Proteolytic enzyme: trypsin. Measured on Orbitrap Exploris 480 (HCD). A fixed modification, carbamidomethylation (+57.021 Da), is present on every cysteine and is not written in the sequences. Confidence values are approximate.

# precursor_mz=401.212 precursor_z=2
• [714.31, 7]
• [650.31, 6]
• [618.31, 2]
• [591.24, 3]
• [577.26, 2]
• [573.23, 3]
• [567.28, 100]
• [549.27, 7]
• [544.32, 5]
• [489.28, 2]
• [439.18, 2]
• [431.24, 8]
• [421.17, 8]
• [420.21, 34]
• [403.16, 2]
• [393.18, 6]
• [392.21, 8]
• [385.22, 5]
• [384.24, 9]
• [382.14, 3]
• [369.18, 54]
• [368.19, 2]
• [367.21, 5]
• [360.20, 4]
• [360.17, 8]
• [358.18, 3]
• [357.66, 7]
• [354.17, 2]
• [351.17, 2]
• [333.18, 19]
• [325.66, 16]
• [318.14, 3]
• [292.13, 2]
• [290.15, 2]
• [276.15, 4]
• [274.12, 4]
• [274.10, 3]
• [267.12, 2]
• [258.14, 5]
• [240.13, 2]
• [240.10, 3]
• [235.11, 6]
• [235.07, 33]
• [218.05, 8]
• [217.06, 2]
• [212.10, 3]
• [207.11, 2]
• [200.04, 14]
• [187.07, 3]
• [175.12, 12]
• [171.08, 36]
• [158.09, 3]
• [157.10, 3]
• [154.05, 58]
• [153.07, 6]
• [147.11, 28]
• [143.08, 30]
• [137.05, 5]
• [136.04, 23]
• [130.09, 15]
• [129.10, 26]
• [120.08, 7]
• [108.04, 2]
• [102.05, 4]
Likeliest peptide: QELANAR
Assignment confidence: high, 90%
Mods: none; Molecular formula: C32H56N12O12; Calculated mass: 800.4141 Da; Observed mass: 800.409 Da; Order taken from the database: Q1-E2, N5-A6
What each peak is: {"immonium E": 102.05, "y1-NH3": 158.09, "y1": 175.12, "b2-H2O": 240.10, "b3-NH3": 354.17, "y3": 360.20, "precursor-H2O(2+)": 392.21, "y4": 431.24, "y5": 544.32}